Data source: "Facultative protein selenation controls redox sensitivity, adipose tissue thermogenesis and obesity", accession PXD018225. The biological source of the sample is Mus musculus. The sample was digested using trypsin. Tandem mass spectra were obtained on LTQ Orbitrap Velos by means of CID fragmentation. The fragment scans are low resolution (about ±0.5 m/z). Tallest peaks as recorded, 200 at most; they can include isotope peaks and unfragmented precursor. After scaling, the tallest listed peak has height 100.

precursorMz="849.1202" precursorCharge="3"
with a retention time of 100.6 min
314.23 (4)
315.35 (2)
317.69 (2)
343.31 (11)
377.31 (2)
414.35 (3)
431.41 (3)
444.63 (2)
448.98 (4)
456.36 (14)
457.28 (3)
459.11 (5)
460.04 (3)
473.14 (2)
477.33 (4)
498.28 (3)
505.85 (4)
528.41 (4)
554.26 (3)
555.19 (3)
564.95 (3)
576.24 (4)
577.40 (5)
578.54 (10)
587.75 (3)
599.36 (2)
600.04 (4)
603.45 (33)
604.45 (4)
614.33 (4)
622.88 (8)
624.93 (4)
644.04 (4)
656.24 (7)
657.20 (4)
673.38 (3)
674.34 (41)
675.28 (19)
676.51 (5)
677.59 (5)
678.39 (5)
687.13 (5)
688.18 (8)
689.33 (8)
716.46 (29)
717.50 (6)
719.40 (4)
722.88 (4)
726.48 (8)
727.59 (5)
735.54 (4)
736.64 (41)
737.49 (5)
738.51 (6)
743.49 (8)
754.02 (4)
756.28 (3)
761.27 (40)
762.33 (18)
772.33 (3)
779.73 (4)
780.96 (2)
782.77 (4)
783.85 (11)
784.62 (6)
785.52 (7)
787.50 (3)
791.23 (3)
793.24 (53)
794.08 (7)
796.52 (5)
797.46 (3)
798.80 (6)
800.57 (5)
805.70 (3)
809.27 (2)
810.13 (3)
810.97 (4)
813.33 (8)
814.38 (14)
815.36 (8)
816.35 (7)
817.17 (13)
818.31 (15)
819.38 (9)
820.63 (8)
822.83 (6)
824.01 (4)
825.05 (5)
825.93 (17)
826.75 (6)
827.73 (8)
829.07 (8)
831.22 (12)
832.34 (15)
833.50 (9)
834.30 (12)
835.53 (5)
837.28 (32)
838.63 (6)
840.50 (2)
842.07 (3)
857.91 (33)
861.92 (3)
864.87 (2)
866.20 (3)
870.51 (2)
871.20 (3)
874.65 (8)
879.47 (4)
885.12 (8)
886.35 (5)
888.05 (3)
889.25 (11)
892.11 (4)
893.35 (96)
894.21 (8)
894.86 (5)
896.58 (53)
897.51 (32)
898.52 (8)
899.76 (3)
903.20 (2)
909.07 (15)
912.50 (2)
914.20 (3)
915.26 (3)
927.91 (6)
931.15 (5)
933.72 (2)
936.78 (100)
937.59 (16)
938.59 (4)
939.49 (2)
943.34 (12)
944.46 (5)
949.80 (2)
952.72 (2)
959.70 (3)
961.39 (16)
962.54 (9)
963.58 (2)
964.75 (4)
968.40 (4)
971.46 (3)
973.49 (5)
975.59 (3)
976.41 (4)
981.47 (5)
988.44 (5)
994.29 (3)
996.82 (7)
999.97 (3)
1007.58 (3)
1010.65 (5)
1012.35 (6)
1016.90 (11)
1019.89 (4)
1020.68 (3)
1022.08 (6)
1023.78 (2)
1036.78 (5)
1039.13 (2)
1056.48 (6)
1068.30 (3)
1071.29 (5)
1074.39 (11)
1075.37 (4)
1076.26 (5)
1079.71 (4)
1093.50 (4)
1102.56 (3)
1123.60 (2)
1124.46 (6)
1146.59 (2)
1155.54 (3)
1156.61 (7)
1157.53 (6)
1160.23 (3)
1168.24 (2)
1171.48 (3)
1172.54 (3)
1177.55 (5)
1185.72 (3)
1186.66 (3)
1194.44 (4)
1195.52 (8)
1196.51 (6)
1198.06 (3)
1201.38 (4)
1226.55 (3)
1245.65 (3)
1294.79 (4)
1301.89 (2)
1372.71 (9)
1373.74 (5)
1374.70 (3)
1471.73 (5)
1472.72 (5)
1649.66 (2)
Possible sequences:
1. (tmt)-LAQALGLPYSEVIEASPDGTER (0.99)
Monoisotopic mass: 2544.3274 Da | Error: +4.4 ppm | Cleavages seen: 10 of 21 | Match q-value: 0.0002 | From protein: Probable leucine--tRNA ligase, mitochondrial (Lars2, Q8VDC0) | Species: Mus musculus | Residues whose order the peaks leave open: Q3-L5, G6-L7, P8-E11, P17-R22
Fragment matches:
674.34  y6
761.27  y7
832.34  y8
961.39  y9
1074.39  y10
1649.66  y15
343.31  b1
414.35  b2
726.48  b5
896.58  b7
1372.71  b11
1471.73  b12
736.64  b12++
793.24  b13++
857.91  b14++
893.35  b15++
936.78  b16++
814.38  y8-H2O
943.34  y9-H2O
783.85  b13-H2O++
675.28  y6 iso1
762.33  y7 iso1
833.50  y8 iso1
897.51  b7 iso1
944.46  y9-H2O iso1
962.54  y9 iso1
1075.37  y10 iso1
1373.74  b11 iso1
1472.72  b12 iso1